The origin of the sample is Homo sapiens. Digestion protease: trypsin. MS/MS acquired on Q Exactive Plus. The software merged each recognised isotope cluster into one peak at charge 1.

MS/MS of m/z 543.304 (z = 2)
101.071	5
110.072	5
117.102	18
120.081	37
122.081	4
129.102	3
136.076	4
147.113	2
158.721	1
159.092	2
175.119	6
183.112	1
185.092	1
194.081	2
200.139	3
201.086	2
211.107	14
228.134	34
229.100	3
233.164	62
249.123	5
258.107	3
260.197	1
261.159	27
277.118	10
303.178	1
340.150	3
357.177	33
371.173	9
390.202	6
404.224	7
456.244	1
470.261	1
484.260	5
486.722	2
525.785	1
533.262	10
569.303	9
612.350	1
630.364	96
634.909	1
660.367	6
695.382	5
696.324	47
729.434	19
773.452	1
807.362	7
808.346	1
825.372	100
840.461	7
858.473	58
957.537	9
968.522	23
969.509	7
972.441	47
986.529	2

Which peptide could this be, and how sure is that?
QVEVNVRNK [very likely]

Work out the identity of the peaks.
147.11	y1 +K
261.16	y2 +N
630.36	y5 +NVR
729.43	y6 +V
858.47	y7 +E
957.54	y8 +V
228.13	b2 +QV
357.18	b3 +E
456.24	b4 +V
470.26	b8 2+
129.10	y1-H2O
840.46	y7-H2O
211.11	b2-NH3
340.15	b3-NH3
404.22	b7-H2O 2+
101.07	a1
200.14	a2
484.26	int. NVRN

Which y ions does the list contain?
y1, y2, y5, y6, y7 and y8.

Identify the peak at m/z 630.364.
At m/z 630.364 the ion is y5, which denotes the last 5 residues (NVRNK), charge 1+.